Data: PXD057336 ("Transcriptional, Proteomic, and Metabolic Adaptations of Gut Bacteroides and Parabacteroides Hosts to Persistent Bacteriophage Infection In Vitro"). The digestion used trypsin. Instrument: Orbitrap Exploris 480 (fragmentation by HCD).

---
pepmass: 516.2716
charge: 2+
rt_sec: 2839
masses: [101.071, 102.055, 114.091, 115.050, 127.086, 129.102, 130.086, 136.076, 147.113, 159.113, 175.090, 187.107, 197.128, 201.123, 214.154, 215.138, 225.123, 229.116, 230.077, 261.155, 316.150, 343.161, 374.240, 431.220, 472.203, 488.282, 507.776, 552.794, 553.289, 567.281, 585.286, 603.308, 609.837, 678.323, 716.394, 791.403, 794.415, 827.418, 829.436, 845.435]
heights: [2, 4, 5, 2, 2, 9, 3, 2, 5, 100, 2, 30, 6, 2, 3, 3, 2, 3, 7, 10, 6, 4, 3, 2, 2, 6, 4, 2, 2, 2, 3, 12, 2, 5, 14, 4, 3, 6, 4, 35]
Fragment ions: 147.113 is y1 +K, 261.155 is y2 +N, 374.240 is y3 +L, 488.282 is y4 +N, 603.308 is y5 +D, 716.394 is y6 +I, 845.435 is y7 +E, 187.107 is b2 +SV, 316.150 is b3 +E, 129.102 is y1-H2O, 130.086 is y1-NH3, 827.418 is y7-H2O, 159.113 is a2, 201.123 is int(VE-CO), 229.116 is int(VE), 230.077 is int(DN), 343.161 is int(IDN), 472.203 is int(EIDN), 102.055 is immonium E
Peptide call: SVEIDNLNK
Confidence: 0.99
Mods: none
Precursor error: -0.8 ppm
Explained intensity: 80%